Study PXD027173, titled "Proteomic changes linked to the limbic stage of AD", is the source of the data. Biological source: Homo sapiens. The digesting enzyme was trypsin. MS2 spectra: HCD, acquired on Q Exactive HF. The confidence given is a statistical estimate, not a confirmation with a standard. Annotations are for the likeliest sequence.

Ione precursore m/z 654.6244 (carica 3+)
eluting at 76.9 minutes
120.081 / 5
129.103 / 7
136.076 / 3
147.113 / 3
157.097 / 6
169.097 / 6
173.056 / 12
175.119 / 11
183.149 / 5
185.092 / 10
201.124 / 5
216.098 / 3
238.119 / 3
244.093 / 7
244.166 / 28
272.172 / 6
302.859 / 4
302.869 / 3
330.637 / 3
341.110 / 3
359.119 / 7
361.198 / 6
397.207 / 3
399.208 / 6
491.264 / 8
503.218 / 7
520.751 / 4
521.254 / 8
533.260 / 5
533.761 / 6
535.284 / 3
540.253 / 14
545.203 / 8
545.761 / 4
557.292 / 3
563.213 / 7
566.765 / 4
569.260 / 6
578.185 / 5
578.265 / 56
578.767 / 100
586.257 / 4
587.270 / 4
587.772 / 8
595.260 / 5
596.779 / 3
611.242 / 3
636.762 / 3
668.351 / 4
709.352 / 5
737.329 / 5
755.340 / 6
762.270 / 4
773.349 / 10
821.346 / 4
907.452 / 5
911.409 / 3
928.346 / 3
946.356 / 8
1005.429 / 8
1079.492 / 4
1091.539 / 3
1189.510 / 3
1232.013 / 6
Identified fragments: [(129.10, "y(1)-H2O"), (147.11, "y(1)"), (238.12, "b(3)-CH4SO"), (244.17, "y(2)"), (503.22, "y(9)^2"), (545.20, "b(6)-H2O"), (557.29, "y(5)"), (563.21, "b(6)"), (578.19, "int PS[+79.9663]PTD"), (586.26, "y(11)-H2O^2"), (595.26, "y(11)^2"), (709.35, "b(8)-CH4SO"), (755.34, "b(8)-H2O"), (773.35, "b(8)"), (821.35, "y(7)"), (907.45, "y(9)-H3PO4"), (1005.43, "y(9)"), (1091.54, "y(11)-H3PO4"), (1189.51, "y(11)")]
Top candidate: M[+15.9949]GPSSSPIPSPSPS[+79.9663]PTDPK, good, 85%
Monoisotopic mass: 1960.8489 Da
Backbone bonds with an ion: 7 of 18
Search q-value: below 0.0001
Order not shown by the fragments: M1-S6, P7-I8, P9-S10, P11-S12, P13-S14, P15-D17